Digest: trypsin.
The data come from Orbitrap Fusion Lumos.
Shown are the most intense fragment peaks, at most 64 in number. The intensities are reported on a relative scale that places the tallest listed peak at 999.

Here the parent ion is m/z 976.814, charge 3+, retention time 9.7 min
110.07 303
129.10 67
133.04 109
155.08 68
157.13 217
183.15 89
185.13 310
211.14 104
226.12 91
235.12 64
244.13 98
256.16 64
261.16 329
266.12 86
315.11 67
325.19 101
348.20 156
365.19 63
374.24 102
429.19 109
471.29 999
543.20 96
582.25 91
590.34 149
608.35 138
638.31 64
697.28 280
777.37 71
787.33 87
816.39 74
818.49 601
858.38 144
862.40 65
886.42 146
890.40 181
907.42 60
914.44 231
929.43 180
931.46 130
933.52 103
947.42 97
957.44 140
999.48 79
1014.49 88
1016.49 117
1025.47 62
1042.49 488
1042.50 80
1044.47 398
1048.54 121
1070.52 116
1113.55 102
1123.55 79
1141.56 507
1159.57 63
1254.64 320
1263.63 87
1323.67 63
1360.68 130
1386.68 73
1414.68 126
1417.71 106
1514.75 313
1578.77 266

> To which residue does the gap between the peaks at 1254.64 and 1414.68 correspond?
The distance between the peaks is 160.04, which fits the residue mass of cysteine (C) with carbamidomethylation, 160.03.

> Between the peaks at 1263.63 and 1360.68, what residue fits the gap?
The residue matching the gap of 97.05 is proline (P), residue mass 97.05.

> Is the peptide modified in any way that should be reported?
Yes, the peptide carries carbamidomethylation on C12.

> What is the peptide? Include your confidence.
{"LAATEQYHQVLC[+57.0215]PGPSQDDPLHPLNK": 0.99}

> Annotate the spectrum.
H immonium (110.07), y1-H2O (129.10), C(cam) immonium (133.04), internal-PG (155.08), a2 (157.13), internal-PL-CO (183.15), b2 (185.13), internal-PL (211.14), internal-HP (235.12), y2-NH3 (244.13), b3 (256.16), y2 (261.16), internal-HQ (266.12), internal-C[+57.0215]PG (315.11), internal-PLN (325.19), internal-PLH (348.20), internal-HQV (365.19), y3 (374.24), internal-QYH (429.19), y4 (471.29), internal-PSQDD (543.20), internal-PGPSQD (582.25), y5 (608.35), b7 (777.37), y7 (818.49), b8 (914.44), y8 (933.52), y18-NH3²⁺ (999.48), b9-NH3 (1025.47), b9 (1042.49), y9 (1048.54), b10-H2O (1123.55), b10 (1141.56), y10-NH3 (1159.57), b11 (1254.64), y11 (1263.63), y12 (1360.68), a12 (1386.68), b12 (1414.68), y13 (1417.71), y14 (1514.75)

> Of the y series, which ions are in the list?
y2, y3, y4, y5, y7, y8, y9, y11, y12, y13 and y14.

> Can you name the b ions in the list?
b2, b3, b7, b8, b9, b10, b11 and b12.